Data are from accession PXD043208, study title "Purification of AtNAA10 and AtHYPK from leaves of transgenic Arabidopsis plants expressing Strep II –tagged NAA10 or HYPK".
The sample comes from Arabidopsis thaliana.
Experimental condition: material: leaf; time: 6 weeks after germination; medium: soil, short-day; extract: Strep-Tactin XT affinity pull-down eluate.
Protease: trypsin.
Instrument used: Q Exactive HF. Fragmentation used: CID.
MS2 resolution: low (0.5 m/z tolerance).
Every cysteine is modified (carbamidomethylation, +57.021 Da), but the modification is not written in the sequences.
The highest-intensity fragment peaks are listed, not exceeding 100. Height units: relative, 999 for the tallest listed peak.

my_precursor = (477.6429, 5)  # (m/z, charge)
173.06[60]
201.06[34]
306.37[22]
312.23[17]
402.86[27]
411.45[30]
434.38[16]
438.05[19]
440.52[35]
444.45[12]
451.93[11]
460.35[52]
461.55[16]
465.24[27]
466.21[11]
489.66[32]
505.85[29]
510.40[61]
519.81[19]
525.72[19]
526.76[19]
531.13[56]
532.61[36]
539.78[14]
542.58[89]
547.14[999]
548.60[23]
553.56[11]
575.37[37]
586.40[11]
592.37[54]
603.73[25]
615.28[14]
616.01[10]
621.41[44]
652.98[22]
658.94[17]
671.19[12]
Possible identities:
1) SLM(+15.99)EANKEFLGRHEDSLVHR, high
Theoretical neutral mass: 2383.1703 Da; Precursor mass error: +3.3 ppm; Intensity explained: 4%; Bonds covered: 3 of 19; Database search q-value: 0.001; Neutral mass: 2383.178 Da; Residues the ladder does not order: S1-L10, G11-D15, S16-L17, V18-R20
Peak annotations: 411.45 y3, 603.73 y10++, 306.37 y5++